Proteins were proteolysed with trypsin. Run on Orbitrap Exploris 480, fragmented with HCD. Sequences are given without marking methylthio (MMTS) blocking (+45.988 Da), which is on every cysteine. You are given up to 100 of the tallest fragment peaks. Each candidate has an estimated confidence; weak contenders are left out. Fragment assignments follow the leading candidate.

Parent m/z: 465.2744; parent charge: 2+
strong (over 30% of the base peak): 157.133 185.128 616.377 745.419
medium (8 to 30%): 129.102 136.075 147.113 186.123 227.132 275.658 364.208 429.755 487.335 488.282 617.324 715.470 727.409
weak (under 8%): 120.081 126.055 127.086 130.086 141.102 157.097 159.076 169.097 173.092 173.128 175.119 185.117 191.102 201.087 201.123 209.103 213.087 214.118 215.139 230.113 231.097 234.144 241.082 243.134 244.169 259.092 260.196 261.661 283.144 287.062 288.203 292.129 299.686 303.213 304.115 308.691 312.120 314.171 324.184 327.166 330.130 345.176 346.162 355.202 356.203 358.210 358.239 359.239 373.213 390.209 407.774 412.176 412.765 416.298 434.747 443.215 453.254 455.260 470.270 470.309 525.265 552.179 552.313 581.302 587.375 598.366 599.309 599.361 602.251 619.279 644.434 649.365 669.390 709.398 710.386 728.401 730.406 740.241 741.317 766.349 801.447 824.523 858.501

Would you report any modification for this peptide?
None to report.

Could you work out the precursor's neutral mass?
928.534 Da, the result of (m/z minus 1.00728) times 2.

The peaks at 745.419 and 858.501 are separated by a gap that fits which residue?
The residue mass of leucine or isoleucine (L/I) is 113.084, which matches the gap of 113.082.

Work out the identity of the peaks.
y1: 147.113
y2: 303.213
y3: 416.298
y4: 487.335
y4(2+): 244.169
y5: 616.377
y5(2+): 308.691
y6: 745.419
y6(2+): 373.213
y7: 858.501
y7(2+): 429.755
b2: 185.128
b3: 314.171
b4: 443.215
y1-18: 129.102
y1-17: 130.086
y4-17: 470.309
y5-18: 598.366
y5-18(2+): 299.686
y6-18: 727.409
y6-18(2+): 364.208
a2: 157.133
int. EA-28: 173.092
int. EA: 201.087
int. LE-28: 215.139
int. EE-28: 231.097
int. EE-18: 241.082
int. LE: 243.134
int. EE: 259.092
int. EEA-18: 312.120
int. EEA: 330.130
int. EALR: 470.270

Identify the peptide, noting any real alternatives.
ALEEALRK
Chance of being right: 0.99
Other contenders: none

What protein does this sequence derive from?
RCK N-terminal domain-containing protein (MARPO_0055s0072, A0A2R6WVD4), residues 314 to 321.

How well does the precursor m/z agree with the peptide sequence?
Theoretical m/z 465.2744; mass error +0.1 ppm.

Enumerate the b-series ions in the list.
b2, b3 and b4.